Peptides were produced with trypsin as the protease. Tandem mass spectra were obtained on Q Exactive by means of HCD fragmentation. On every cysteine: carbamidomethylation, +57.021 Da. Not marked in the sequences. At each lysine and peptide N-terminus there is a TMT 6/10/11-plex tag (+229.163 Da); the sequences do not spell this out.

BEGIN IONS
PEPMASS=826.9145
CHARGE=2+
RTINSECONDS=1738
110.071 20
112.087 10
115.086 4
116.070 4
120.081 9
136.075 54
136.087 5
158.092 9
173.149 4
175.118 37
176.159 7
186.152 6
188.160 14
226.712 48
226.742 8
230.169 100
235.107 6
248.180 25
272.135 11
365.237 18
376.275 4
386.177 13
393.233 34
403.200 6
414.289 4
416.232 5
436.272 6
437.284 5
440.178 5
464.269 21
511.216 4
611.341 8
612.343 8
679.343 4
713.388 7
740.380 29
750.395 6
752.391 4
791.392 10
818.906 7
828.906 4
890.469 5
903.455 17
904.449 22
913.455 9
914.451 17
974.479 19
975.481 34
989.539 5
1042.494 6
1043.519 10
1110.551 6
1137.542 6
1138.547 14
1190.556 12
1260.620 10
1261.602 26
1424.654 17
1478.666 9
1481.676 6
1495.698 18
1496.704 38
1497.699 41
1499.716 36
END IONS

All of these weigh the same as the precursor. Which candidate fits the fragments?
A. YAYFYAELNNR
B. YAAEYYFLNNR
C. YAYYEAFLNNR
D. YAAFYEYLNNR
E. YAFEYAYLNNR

E. b and y ions with a match: 7 for A, 7 for B, 7 for C, 9 for D and 15 for E.

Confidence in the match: near certain, 99%
Peak annotations: 112.087 = imm(R-NH3), 120.081 = imm(F), 136.075 = imm(Y), 158.092 = y1-NH3, 175.118 = y1, 230.169 = intact tag, 272.135 = y2-NH3, 365.237 = a1, 386.177 = y3-NH3, 393.233 = b1, 403.200 = y3, 436.272 = a2, 440.178 = internal FEY, 464.269 = b2, 511.216 = internal AFEY, 611.341 = b3, 679.343 = y5, 740.380 = b4, 750.395 = y6, 903.455 = b5, 913.455 = y7, 974.479 = b6, 1042.494 = y8, 1137.542 = b7, 1260.620 = y10, 1478.666 = b10